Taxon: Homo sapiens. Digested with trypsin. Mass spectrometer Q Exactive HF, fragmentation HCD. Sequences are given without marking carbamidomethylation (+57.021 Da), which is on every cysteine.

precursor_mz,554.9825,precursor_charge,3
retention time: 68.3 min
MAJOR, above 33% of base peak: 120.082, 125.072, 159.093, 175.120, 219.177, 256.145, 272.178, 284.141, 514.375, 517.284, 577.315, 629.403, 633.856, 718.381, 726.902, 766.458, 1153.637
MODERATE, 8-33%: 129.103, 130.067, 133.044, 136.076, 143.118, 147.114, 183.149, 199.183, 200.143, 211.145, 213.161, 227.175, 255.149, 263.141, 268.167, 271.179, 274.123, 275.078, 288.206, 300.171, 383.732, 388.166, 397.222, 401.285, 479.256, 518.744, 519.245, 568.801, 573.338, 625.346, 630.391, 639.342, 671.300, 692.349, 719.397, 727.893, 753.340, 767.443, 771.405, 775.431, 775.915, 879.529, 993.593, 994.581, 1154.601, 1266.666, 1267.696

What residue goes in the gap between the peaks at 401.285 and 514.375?
A difference of 113.090 is observed; it matches leucine or isoleucine (L/I), residue mass 113.084.

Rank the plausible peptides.
IPWLCNLHDILLR
Estimated probability: 99%

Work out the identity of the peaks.
y1 +R 175.120, y2 +L 288.206, y3 +L 401.285, y4 +I 514.375, y5 +D 629.403, y6 +H 766.458, y6^2+ 383.732, y7 +L 879.529, y8 +N 993.593, y9 +C 1153.637, y9^2+ 577.315, y10^2+ +L 633.856, y11^2+ +W 726.902, y12^2+ +P 775.431, y12^3+ 517.284, b2 +IP 211.145, b3 +W 397.222, y2-NH3 271.179, y9-NH3^2+ 568.801, y10-NH3^2+ 625.346, y11-NH3^2+ 718.381, a2 183.149, int(IL-CO) 199.183, int(IL) 227.175, int(PW-CO) 256.145, int(WL-CO) 272.178, int(LC) 274.123, int(PW) 284.141, int(WL) 300.171, int(LCN) 388.166, int(PWLCN) 671.300, immonium C(cam) 133.044, immonium W 159.093